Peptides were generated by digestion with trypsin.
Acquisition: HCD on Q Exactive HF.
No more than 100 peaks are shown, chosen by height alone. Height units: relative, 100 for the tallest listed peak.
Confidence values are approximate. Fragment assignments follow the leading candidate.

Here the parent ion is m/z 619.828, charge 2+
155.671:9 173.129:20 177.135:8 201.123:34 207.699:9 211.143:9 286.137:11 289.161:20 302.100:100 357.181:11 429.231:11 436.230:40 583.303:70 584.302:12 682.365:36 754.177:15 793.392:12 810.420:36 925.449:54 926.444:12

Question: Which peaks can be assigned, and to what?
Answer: [(173.129, "a2"), (201.123, "b2"), (289.161, "y3"), (429.231, "b4"), (436.230, "y4"), (583.303, "y5"), (584.302, "y5 iso1"), (682.365, "y6"), (793.392, "y7-NH3"), (810.420, "y7"), (925.449, "y8")]

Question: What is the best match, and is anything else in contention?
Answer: LSLDQVFFGGR
Reliability: very high
Not ruled out: none

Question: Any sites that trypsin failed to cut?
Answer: Count: 0.